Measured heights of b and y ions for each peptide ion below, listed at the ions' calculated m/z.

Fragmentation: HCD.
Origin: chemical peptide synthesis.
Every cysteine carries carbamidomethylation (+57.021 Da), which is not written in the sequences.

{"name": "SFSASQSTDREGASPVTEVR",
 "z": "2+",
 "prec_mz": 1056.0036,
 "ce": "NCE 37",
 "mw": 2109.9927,
 "ions": [[600.8202, 100, "y11^2"], [274.1874, 84, "y2"], [175.1190, 73, "y1"], [915.4894, 30, "y9"], [235.1077, 25, "b2"], [1837.8198, 25, "b18"], [700.3988, 25, "y6"], [322.1397, 19, "b3"], [1044.5320, 15, "y10"], [393.1768, 12, "b4"]]}

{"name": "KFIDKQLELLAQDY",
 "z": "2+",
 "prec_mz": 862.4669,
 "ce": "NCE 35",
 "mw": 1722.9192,
 "ions": [[182.0812, 100, "y1"], [297.1081, 53, "y2"], [1115.6459, 49, "b9"], [504.2816, 44, "b4"], [1002.5618, 40, "b8"], [558.3266, 36, "b9^2"], [389.2547, 36, "b3"], [1228.7300, 31, "b10"], [873.5193, 29, "b7"], [425.1667, 29, "y3"], [632.3766, 28, "b5"], [760.4352, 23, "b6"], [276.1707, 22, "b2"], [1299.7671, 20, "b11"], [501.7846, 17, "b8^2"], [614.8687, 14, "b10^2"], [496.2038, 11, "y4"], [437.2633, 8, "b7^2"], [714.4165, 8, "b12^2"], [650.3872, 8, "b11^2"], [609.2878, 4, "y5"], [771.9299, 4, "b13^2"]]}

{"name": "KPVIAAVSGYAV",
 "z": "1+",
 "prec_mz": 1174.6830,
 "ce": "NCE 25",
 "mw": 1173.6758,
 "ions": [[986.5670, 100, "b10"], [679.4501, 100, "b7"], [1057.6040, 87, "b11"], [766.4822, 44, "b8"], [580.3817, 31, "b6"], [509.3446, 23, "b5"], [823.5036, 21, "b9"], [438.3075, 11, "b4"]]}

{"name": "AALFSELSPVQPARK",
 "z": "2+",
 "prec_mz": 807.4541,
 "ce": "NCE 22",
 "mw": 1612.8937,
 "ions": [[795.4835, 100, "y7"], [882.5156, 83, "y8"], [471.3038, 60, "y4"], [679.8750, 39, "y12^2"], [995.5997, 36, "y9"], [1211.6743, 34, "y11"], [736.4170, 32, "y13^2"], [819.4247, 31, "b8"], [256.1656, 27, "b3"], [732.3926, 26, "b7"], [619.3086, 22, "b6"], [606.3408, 17, "y11^2"], [599.3624, 16, "y5"], [1143.6045, 15, "b11"], [1124.6422, 14, "y10"], [403.2340, 11, "b4"], [1358.7427, 9, "y12"], [490.2660, 6, "b5"], [1015.5459, 5, "b10"], [771.9355, 4, "y14^2"], [734.4014, 4, "b14^2"], [1467.7954, 4, "b14"], [147.1128, 3, "y1"], [303.2139, 3, "y2"], [562.8248, 2, "y10^2"], [398.2454, 2, "y7^2"], [498.3035, 2, "y9^2"], [698.4308, 2, "y6"], [143.0815, 1, "b2"]]}

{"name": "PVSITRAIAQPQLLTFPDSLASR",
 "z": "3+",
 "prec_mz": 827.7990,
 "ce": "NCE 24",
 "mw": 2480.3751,
 "ions": [[745.3839, 100, "y7"], [688.4064, 72, "b13^2"], [993.5000, 69, "y9"], [1037.6102, 67, "b10"], [722.8934, 61, "y13^2"], [631.8644, 60, "b12^2"], [892.4523, 42, "y8"], [1106.5841, 34, "y10"], [519.3087, 32, "b10^2"], [822.4412, 30, "y15^2"], [744.9485, 29, "b14^2"], [795.4723, 22, "b15^2"], [909.5516, 18, "b9"], [197.1284, 18, "b2"], [838.5145, 17, "b8"], [1143.1343, 17, "y21^2"], [1219.6681, 16, "y11"], [373.1956, 11, "y7^2"], [533.3042, 9, "y5"], [446.7298, 8, "y8^2"], [284.1605, 6, "b3"], [869.0065, 6, "b16^2"], [567.8351, 5, "b11^2"], [175.1190, 5, "y1"], [1375.8057, 4, "b13"], [1262.7216, 3, "b12"], [455.2794, 3, "b9^2"], [333.1881, 3, "y3"], [654.3933, 3, "b6"], [553.7957, 3, "y10^2"], [648.3311, 3, "y6"], [262.1510, 3, "y2"], [419.7609, 2, "b8^2"]]}

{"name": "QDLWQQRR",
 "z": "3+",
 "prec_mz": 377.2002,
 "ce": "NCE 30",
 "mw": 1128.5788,
 "ions": [[387.2119, 100, "y5^2"], [443.7539, 54, "y6^2"], [294.1722, 35, "y4^2"], [501.2674, 25, "y7^2"], [175.1190, 20, "y1"], [230.1430, 6, "y3^2"], [478.2408, 5, "b7^2"], [459.2786, 3, "y3"], [587.3372, 3, "y4"], [244.0928, 1, "b2"], [331.2201, 1, "y2"], [166.1137, 1, "y2^2"]]}

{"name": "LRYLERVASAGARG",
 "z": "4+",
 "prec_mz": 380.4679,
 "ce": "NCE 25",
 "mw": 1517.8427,
 "ions": [[360.1990, 100, "y4"], [544.8142, 91, "b9^2"], [501.2982, 41, "b8^2"], [303.1775, 17, "y3"], [431.2361, 16, "y5"], [580.3328, 15, "b10^2"], [180.6031, 10, "y4^2"], [416.2454, 10, "b6^2"], [465.7796, 9, "b7^2"], [487.2623, 7, "y10^2"], [232.1404, 6, "y2"], [216.1217, 6, "y5^2"], [433.2558, 5, "b3"], [469.2601, 4, "y13^3"], [608.8435, 4, "b11^2"], [270.1924, 3, "b2"], [518.2681, 3, "y6"], [546.3398, 3, "b4"], [152.0924, 3, "y3^2"], [422.7410, 2, "y9^2"], [310.8555, 2, "b7^3"]]}

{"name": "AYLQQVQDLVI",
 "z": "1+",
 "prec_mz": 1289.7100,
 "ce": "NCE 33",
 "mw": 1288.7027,
 "ions": [[235.1077, 100, "b2"], [348.1918, 78, "b3"], [604.3090, 77, "b5"], [703.3774, 74, "b6"], [476.2504, 69, "b4"], [946.4629, 26, "b8"], [1059.5470, 17, "b9"]]}

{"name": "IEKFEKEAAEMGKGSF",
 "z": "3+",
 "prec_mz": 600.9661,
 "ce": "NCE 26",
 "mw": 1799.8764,
 "ions": [[779.8821, 100, "y14^2"], [715.8347, 62, "y13^2"], [166.0863, 61, "y1"], [243.1339, 45, "b2"], [626.2966, 38, "y6"], [495.2562, 36, "y5"], [844.4034, 36, "y15^2"], [588.3008, 29, "b10^2"], [755.3392, 27, "y7"], [818.4060, 22, "b15^2"], [488.2609, 18, "b8^2"], [518.2973, 15, "b4"], [452.7424, 15, "b7^2"], [642.3005, 15, "y12^2"], [523.7795, 14, "b9^2"], [653.8210, 13, "b11^2"], [897.4135, 12, "y9"], [647.3399, 10, "b5"], [746.3792, 8, "b13^2"], [577.7792, 8, "y11^2"], [774.8900, 7, "b14^2"], [1026.4561, 6, "y10"], [253.1183, 6, "y2"], [371.2289, 5, "b3"], [438.2347, 5, "y4"], [975.5146, 5, "b8"], [1175.5942, 3, "b10"]]}

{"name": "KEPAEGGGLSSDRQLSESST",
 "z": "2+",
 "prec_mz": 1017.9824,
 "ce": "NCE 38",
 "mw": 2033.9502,
 "ions": [[907.4479, 100, "y8"], [1196.5389, 60, "y11"], [258.1448, 56, "b2"], [1480.6874, 48, "y15"], [1109.5070, 30, "y10"], [1366.6445, 27, "y13"], [889.4136, 22, "y18^2"], [207.0975, 21, "y2"], [426.2347, 18, "b4"], [1423.6659, 16, "y14"], [669.3203, 14, "b7"], [1022.4749, 13, "y9"], [839.4258, 12, "b9"], [120.0655, 12, "y1"], [1309.6230, 12, "y12"], [555.2773, 10, "b5"]]}

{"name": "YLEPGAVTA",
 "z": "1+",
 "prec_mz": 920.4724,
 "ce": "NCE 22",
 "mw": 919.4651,
 "ions": [[515.2824, 100, "y6"], [730.3770, 46, "b7"], [631.3086, 15, "b6"], [831.4247, 12, "b8"], [644.3250, 10, "y7"], [406.1973, 2, "b3"], [560.2715, 2, "b5"], [277.1547, 1, "b2"], [503.2500, 1, "b4"], [290.1711, 1, "y3"], [757.4091, 1, "y8"], [418.2296, 1, "y5"], [361.2082, 1, "y4"], [191.1026, 1, "y2"]]}

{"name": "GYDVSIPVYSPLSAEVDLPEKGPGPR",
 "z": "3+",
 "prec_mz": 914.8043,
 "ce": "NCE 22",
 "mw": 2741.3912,
 "ions": [[1054.5548, 100, "y20^2"], [635.3035, 11, "b6"], [1154.6128, 8, "y22^2"], [336.1190, 8, "b3"], [522.2195, 4, "b5"], [1111.0968, 4, "y21^2"], [435.1874, 4, "b4"], [956.4942, 3, "y18^2"], [874.9625, 3, "y17^2"], [831.4465, 2, "y16^2"], [950.5418, 1, "y9"], [837.4577, 1, "y8"], [1006.0284, 1, "y19^2"], [221.0921, 1, "b2"], [1204.1470, 1, "y23^2"], [483.2674, 1, "y5"], [1261.6605, 1, "y24^2"], [611.3624, 1, "y6"], [175.1190, 1, "y1"], [732.3563, 1, "b7"], [726.3781, 1, "y14^2"], [647.3435, 1, "y12^2"]]}